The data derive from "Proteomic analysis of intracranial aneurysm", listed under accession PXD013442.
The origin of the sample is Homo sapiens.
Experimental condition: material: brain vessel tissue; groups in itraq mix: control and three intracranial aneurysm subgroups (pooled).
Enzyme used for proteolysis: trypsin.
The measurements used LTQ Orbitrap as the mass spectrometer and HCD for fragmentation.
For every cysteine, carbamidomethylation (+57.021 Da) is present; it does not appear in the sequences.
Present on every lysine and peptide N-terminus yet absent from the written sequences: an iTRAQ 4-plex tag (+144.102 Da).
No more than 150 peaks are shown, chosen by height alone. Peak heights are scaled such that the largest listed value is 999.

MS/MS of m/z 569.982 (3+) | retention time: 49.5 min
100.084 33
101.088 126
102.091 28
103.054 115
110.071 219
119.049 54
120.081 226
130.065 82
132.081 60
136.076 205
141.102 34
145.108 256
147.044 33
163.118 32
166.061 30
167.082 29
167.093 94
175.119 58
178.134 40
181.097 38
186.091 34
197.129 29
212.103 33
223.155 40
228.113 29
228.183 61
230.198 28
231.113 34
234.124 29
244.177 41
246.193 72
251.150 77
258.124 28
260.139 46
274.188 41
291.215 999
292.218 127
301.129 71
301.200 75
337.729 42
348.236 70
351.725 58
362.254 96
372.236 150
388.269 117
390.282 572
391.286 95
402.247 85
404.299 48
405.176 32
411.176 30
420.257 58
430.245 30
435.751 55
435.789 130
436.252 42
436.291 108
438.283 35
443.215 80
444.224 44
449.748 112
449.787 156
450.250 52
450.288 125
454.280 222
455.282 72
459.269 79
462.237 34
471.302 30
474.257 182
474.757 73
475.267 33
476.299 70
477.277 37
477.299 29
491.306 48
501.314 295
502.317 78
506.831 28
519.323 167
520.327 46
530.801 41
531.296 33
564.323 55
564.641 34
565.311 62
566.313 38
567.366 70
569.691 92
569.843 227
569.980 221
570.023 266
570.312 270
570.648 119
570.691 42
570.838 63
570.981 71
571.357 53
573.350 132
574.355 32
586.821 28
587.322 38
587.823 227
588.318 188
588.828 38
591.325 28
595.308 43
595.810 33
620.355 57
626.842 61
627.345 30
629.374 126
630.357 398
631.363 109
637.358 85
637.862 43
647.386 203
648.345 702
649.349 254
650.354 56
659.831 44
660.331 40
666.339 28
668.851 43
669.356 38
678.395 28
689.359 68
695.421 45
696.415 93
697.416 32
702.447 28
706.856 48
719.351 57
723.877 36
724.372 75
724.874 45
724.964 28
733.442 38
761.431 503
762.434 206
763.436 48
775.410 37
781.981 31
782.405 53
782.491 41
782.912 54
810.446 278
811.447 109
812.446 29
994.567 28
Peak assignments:
y(1) +K	291.215
y(2) +V	390.282
y(3) +E	519.323
y(4) +Q	647.386
y(5) +Y	810.446
y(6)²⁺ +H	474.257
y(7)²⁺ +L	530.801
y(9)²⁺ +FE	668.851
b(1) +V	244.177
b(2) +Q	372.236
b(4) +FE	648.345
b(5) +L	761.431
b(6)²⁺ +H	449.748
b(8)²⁺ +YQ	595.308
b(9)²⁺ +E	659.831
y(1)-NH3	274.188
y(3)-H2O	501.314
y(4)-H2O	629.374
y(4)-NH3	630.357
y(10)-H2O²⁺	723.877
y(10)-NH3²⁺	724.372
a(3)	491.306
a(4)	620.355
p³⁺	569.980
internal-LH-CO	223.155
internal-LH	251.150
internal-HY	301.129
internal-QFE	405.176
imm(H)	110.071
imm(F)	120.081
imm(Y)	136.076
whole tag	145.108
y(1) 13C	292.218
y(2) 13C	391.286
b(6)²⁺ 13C	450.250
y(6)²⁺ 13C	474.757
y(3)-H2O 13C	502.317
y(3) 13C	520.327
p³⁺ 13C	570.312
p³⁺ 13C2	570.648
p³⁺ 13C3	570.981
b(8)²⁺ 13C	595.810
y(4)-NH3 13C	631.363
b(4) 13C	649.349
b(4) 13C2	650.354
b(9)²⁺ 13C	660.331
y(9)²⁺ 13C	669.356
y(10)-NH3²⁺ 13C	724.874
b(5) 13C	762.434
b(5) 13C2	763.436
y(5) 13C	811.447
y(5) 13C2	812.446
Peptide matches: {"VQFELHYQEVK": "99%"}
Monoisotopic mass: 1706.9235 Da | Share of listed intensity explained: 58% | Cleavages seen: 9 of 10 | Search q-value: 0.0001 | Observed mass: 1706.924 Da